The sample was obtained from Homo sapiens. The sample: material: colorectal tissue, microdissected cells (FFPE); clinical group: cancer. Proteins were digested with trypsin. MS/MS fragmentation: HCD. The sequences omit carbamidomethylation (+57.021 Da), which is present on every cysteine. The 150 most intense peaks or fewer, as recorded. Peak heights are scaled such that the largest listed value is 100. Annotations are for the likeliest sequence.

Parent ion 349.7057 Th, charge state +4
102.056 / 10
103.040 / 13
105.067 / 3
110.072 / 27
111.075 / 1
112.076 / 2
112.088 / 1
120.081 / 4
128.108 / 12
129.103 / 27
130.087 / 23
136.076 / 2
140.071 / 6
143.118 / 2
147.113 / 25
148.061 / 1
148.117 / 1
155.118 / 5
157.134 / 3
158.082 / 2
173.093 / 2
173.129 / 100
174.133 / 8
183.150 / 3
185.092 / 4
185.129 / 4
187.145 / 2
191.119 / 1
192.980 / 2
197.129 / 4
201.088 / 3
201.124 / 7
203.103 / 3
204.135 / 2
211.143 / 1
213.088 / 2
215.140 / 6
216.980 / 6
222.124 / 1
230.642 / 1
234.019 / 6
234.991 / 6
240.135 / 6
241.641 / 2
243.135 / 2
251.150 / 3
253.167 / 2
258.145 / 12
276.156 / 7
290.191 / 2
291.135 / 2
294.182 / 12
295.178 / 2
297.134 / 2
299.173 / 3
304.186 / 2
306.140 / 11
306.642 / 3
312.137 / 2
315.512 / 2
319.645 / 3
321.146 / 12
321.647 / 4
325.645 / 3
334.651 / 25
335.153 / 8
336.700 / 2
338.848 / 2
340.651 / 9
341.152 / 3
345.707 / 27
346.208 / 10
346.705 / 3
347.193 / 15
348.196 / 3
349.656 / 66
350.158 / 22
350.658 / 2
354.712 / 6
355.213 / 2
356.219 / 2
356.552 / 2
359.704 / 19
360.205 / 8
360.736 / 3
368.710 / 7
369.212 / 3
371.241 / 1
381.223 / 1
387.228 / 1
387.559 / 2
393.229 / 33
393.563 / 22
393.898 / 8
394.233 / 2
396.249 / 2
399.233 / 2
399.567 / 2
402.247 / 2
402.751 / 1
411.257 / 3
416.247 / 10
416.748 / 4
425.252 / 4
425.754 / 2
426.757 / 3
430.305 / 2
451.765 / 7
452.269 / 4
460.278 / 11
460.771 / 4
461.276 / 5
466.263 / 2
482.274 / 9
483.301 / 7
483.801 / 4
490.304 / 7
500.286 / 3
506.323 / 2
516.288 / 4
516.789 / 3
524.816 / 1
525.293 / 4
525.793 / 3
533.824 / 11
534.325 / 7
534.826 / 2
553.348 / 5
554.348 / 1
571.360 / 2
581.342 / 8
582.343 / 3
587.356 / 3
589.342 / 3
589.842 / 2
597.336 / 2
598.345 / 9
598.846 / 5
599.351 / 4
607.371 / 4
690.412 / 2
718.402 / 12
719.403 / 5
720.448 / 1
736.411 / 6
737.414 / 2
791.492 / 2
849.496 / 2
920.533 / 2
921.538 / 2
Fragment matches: 147.113 (y1 +K); 276.156 (y2 +E); 347.193 (y3 +A); 460.278 (y4 +L); 230.642 (y4^2); 597.336 (y5 +H); 299.173 (y5^2); 426.757 (y7^2 +RV); 483.301 (y8^2 +L); 533.824 (y9^2 +T); 598.345 (y10^2 +E); 399.233 (y10^3); 201.124 (b2 +SI); 129.103 (y1-18); 130.087 (y1-17); 258.145 (y2-18); 524.816 (y9-18^2); 589.342 (y10-18^2); 173.129 (a2); 371.241 (internal TLR); 500.286 (internal ETLR); 506.323 (internal LRVH); 102.056 (imm(E)); 110.072 (imm(H)); 112.088 (imm(R-17)); 111.075 (imm(H) isotope); 148.117 (y1 isotope); 174.133 (a2 isotope); 348.196 (y3 isotope); 399.567 (y10^3 isotope); 483.801 (y8^2 isotope); 534.325 (y9^2 isotope); 534.826 (y9^2 2nd isotope); 589.842 (y10-18^2 isotope); 598.846 (y10^2 isotope); 599.351 (y10^2 2nd isotope)
Sequences that fit: {"SIETLRVHLAEK": 0.99}
Elemental formula: C61H106N18O19 | Theoretical neutral mass: 1394.7882 Da | Cleavages seen: 9 of 11 | Protein match: SUMO-activating enzyme subunit 2 (UBA2, Q9UBT2) | Precursor neutral mass: 1394.794 Da | Order taken from the database: S1-I2, R6-V7